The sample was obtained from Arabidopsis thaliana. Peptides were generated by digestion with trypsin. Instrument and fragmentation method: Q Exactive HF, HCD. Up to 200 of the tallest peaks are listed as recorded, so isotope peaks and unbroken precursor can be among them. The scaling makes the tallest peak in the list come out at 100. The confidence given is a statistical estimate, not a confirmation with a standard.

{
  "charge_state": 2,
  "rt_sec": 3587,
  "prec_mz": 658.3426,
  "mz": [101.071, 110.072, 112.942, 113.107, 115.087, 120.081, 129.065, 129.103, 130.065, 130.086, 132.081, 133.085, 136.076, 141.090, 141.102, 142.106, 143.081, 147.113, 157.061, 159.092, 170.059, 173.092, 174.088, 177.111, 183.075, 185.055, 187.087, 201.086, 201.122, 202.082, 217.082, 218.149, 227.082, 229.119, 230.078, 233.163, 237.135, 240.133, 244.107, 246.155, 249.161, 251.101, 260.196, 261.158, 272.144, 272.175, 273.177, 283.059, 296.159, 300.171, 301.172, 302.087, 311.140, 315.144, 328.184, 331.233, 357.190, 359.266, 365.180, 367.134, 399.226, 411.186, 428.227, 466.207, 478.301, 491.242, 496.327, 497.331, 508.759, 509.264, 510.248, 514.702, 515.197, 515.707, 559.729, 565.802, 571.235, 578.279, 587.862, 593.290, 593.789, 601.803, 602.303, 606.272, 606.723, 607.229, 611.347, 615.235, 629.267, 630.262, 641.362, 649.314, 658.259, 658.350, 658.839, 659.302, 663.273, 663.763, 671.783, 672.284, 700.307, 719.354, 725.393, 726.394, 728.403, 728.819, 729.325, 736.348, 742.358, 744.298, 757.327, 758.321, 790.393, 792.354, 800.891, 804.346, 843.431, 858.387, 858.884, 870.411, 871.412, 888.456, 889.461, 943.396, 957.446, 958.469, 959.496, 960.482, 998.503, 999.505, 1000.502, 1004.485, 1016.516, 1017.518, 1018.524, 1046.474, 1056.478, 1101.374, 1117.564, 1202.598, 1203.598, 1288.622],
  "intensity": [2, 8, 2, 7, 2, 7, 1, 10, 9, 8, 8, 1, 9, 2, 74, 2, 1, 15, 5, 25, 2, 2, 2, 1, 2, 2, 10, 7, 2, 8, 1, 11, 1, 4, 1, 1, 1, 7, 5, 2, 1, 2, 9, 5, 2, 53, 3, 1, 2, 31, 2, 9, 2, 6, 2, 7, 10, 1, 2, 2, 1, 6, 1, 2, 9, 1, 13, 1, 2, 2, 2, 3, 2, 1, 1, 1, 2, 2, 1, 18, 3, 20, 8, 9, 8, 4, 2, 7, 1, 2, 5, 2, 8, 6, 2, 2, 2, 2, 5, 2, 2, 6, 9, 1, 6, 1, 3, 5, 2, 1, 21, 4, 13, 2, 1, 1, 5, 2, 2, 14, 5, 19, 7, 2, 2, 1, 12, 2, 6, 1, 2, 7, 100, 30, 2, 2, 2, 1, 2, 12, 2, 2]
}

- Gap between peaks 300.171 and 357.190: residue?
  Subtraction gives 57.019, which matches the residue mass of glycine (G) (57.021).

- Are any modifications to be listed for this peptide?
  No reportable modification.

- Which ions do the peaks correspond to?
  {"147.113": "y1", "260.196": "y2", "359.266": "y3", "496.327": "y4", "611.347": "y5", "725.393": "y6", "888.456": "y7", "959.496": "y8", "1016.516": "y9", "508.759": "y9(2+)", "1202.598": "y10", "601.803": "y10(2+)", "300.171": "b2", "357.190": "b3", "428.227": "b4", "1056.478": "b9", "129.103": "y1-H2O", "130.086": "y1-NH3", "998.503": "y9-H2O", "593.290": "y10-NH3(2+)", "272.175": "a2", "101.071": "internal GA-CO", "129.065": "internal GA", "202.082": "internal ND-CO", "230.078": "internal ND", "237.135": "internal HV", "244.107": "internal WG", "315.144": "internal WGA", "367.134": "internal NDH", "466.207": "internal NDHV", "110.072": "imm H", "136.076": "imm Y", "159.092": "imm W", "273.177": "a2 13C", "301.172": "b2 13C", "497.331": "y4 13C", "509.264": "y9(2+) 13C", "593.789": "y10-NH3(2+) 13C", "602.303": "y10(2+) 13C", "726.394": "y6 13C", "999.505": "y9-H2O 13C", "1000.502": "y9-H2O 13C2", "1017.518": "y9 13C", "1018.524": "y9 13C2", "1203.598": "y10 13C"}

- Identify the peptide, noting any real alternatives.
  1. IWGAYNDHVLK [0.99]
Probably co-isolated: EALDVAITDENK (2+), giving b2 201.086, y2 261.158, y5 606.272, y6 719.354, y7 790.393, y8 889.461, y9 1004.485